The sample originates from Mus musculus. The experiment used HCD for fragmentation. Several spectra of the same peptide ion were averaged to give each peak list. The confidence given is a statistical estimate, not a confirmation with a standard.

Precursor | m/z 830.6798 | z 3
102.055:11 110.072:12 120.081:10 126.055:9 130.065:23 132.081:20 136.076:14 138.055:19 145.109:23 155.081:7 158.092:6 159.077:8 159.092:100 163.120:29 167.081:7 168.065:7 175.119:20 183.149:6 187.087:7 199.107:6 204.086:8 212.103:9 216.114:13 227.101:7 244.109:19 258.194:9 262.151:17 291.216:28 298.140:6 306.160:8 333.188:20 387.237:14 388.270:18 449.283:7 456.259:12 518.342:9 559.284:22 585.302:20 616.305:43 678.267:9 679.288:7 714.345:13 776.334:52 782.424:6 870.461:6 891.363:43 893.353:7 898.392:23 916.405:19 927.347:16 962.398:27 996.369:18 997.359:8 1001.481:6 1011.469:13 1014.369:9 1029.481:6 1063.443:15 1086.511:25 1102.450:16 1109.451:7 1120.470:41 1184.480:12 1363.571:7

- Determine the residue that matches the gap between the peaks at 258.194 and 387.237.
  Peak-to-peak difference 129.043; matches glutamate (E), residue mass 129.043.

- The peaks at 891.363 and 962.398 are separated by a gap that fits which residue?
  The gap amounts to 71.035; the matching residue is alanine (A) at residue mass 71.037.

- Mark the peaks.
    175.119 y1
  262.151 y2
  333.188 y3
  559.284 y5
  616.305 y6
  776.334 y7
  891.363 y8
  962.398 y9
  1063.443 y10
  1120.470 y11
  1363.571 y13
  258.194 b1
  387.237 b2
  927.347 b6
  1184.480 b9
  158.092 y1-NH3
  1102.450 y11-H2O
  456.259 b3-H3PO4
  585.302 b4-H3PO4
  714.345 b5-H3PO4
  916.405 b7-H3PO4
  996.369 b7-H2O
  1029.481 b8-H3PO4
  1109.451 b8-H2O
  1086.511 b9-H3PO4
  155.081 int. GP
  159.077 int. GT
  199.107 int. PE-CO
  216.114 int. GW-CO
  227.101 int. PE
  244.109 int. GW
  298.140 int. PEA
  102.055 imm(E)
  159.092 imm(W)
  145.109 intact tag
  997.359 b7-H2O 13C

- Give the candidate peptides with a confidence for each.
  (itraq4)-LES(ph)EEDSIGWGTADC(cam)GPEASR
Confidence: high

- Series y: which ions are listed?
  y1, y2, y3, y5, y6, y7, y8, y9, y10, y11 and y13.

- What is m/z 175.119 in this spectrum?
  The peak at m/z 175.119 is y1: the last residue (R), charge 1+.

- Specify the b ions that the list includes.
  b1, b2, b6 and b9.

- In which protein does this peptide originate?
  Mitogen-activated protein kinase kinase kinase 4 (Map3k4, O08648), residues 490 to 510.